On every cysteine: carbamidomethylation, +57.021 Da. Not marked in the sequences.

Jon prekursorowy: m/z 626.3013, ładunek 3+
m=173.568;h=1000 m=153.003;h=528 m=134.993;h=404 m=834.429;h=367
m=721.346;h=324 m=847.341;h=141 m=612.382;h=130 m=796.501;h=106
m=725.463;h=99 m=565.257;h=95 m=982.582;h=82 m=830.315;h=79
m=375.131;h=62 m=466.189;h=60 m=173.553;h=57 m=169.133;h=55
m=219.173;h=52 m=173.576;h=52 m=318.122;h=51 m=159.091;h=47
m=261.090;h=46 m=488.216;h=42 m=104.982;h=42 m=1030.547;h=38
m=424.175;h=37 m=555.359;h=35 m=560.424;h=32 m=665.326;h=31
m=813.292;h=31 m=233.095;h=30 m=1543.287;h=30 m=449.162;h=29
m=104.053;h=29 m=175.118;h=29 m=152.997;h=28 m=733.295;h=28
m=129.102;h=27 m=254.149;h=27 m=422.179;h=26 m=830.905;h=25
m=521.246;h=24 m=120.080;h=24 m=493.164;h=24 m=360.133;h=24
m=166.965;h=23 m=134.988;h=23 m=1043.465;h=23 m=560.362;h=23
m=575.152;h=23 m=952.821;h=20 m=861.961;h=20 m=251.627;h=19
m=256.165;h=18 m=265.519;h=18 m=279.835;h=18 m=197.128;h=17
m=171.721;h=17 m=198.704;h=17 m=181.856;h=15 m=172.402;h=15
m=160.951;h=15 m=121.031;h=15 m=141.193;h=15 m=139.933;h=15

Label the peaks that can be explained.
104.053: imm M; 175.118: y1; 233.095: a2; 256.165: int(GVV); 261.090: b2; 318.122: y2-NH3; 360.133: int(MNN); 375.131: b3; 449.162: y3-NH3; 466.189: y3; 488.216: b4; 565.257: y4; 721.346: y6; 733.295: b6; 830.315: b7-NH3; 834.429: y7; 847.341: b7; 1030.547: y9; 1043.465: b9

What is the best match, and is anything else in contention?
MENIMNNPVIGVVMCR
Reliability: very strong, 99%
Not ruled out: none

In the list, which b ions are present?
b2, b3, b4, b6, b7 and b9.

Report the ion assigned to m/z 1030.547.
m/z 1030.547 is assigned as y9, that is, the last 9 residues (PVIGVVMCR), charge 1+.